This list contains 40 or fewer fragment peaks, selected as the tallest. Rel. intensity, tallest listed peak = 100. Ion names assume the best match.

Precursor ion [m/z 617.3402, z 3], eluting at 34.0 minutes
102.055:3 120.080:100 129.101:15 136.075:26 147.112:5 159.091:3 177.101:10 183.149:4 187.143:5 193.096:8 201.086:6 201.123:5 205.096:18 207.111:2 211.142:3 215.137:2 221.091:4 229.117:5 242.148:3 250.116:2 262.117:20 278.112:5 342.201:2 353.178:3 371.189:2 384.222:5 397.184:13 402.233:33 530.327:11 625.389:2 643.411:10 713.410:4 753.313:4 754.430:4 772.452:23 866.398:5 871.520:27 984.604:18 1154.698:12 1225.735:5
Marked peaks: 147.112 [y1] | 402.233 [y4] | 530.327 [y5] | 643.411 [y6] | 772.452 [y7] | 871.520 [y8] | 984.604 [y9] | 1154.698 [y11] | 1225.735 [y12] | 713.410 [y14++] | 205.096 [b2] | 262.117 [b3] | 753.313 [b8] | 866.398 [b9] | 129.101 [y1-H2O] | 201.123 [y2-NH3] | 384.222 [y4-H2O] | 177.101 [a2] | 193.096 [int(GY-CO)] | 201.086 [int(AE)] | 221.091 [int(GY)] | 229.117 [int(VE)] | 242.148 [int(AGL)] | 278.112 [int(GGY)] | 342.201 [int(LVE)] | 371.189 [int(EAGL)] | 102.055 [immonium E] | 120.080 [immonium F] | 136.075 [immonium Y]
Candidates, best first: {"FGGYAEAGLLVEIKPSAK": "99%"}
Precursor error: +0.1 ppm | Protein match: Maltodextrin-binding protein (VC_A0945, Q9KL05) | Position in protein: 103-120 | Species: Vibrio cholerae

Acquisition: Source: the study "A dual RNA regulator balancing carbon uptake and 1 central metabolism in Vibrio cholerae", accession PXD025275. Sample from Vibrio cholerae O1 biovar El Tor str. N16961. Experimental condition: material: cell lysate immunoprecipitate; genotype: wild type with SPA-tagged vcdP over-expression plasmid; treatment: anti-FLAG pull-down; medium: LB; time: mid-log phase. Digest: trypsin. Mass spectrometer Q Exactive Plus, fragmentation HCD.